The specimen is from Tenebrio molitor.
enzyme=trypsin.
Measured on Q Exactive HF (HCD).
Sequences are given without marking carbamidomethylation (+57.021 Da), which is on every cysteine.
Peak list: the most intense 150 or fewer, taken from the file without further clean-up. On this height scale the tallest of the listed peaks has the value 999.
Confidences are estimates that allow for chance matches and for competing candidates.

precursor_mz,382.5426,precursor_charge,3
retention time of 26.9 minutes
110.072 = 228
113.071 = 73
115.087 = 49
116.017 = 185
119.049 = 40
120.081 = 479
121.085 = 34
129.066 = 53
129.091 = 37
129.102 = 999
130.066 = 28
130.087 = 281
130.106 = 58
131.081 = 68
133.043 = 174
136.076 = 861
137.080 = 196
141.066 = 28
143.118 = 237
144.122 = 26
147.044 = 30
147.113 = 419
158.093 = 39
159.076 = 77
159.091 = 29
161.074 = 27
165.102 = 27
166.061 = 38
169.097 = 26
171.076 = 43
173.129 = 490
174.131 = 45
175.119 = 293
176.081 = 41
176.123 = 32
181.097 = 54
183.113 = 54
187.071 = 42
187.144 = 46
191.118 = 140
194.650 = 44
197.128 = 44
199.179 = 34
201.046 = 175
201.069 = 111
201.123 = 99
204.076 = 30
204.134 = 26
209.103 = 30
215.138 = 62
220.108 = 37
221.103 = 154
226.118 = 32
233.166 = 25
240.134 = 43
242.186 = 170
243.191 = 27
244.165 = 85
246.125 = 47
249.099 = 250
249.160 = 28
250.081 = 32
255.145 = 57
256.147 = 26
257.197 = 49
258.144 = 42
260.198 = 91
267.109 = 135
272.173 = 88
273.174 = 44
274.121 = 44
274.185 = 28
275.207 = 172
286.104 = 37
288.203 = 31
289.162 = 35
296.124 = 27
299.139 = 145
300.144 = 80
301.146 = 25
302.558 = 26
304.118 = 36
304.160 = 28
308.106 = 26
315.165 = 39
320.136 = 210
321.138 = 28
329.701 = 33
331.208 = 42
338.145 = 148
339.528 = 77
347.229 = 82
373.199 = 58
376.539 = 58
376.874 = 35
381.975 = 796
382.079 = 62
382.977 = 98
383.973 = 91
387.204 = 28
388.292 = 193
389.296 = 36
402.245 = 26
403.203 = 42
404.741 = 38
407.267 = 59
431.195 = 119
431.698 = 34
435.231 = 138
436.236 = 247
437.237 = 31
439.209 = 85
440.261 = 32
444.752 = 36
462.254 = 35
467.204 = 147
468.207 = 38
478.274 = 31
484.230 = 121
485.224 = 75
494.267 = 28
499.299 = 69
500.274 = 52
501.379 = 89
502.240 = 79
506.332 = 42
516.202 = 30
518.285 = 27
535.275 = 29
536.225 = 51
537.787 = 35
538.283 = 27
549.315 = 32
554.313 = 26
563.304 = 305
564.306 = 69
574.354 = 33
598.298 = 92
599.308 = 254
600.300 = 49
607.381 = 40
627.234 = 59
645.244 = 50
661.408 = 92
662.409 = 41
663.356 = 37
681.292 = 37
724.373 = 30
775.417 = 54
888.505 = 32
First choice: EHAFCILKK [99%]
Mass error: -0.3 ppm | Matched intensity: 34% | Bond coverage: 8 of 8 | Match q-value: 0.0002 | Measured neutral mass: 1144.606 Da
Fragment assignments: immonium H = 110.072; immonium F = 120.081; immonium F isotope = 121.085; y1-H2O = 129.102; y1-NH3 = 130.087; y1-H2O isotope = 130.106; immonium C(cam) = 133.043; y1 = 147.113; y3++ = 194.650; b2-H2O = 249.099; y2-H2O = 257.197; b2 = 267.109; y2 = 275.207; b3-H2O = 320.136; b3-H2O isotope = 321.138; y5++ = 331.208; b3 = 338.145; y8+++ = 339.528; prec-H2O+++ = 376.539; prec-H2O+++ isotope = 376.874; CIL internal = 387.204; y3 = 388.292; y3 isotope = 389.296; y6++ = 404.741; y7++ = 440.261; b4-H2O = 467.204; b4-H2O isotope = 468.207; y8-NH3++ = 500.274; y4 = 501.379; HAFC internal = 516.202; b5-H2O = 627.234; b5 = 645.244; y5 = 661.408; y5 isotope = 662.409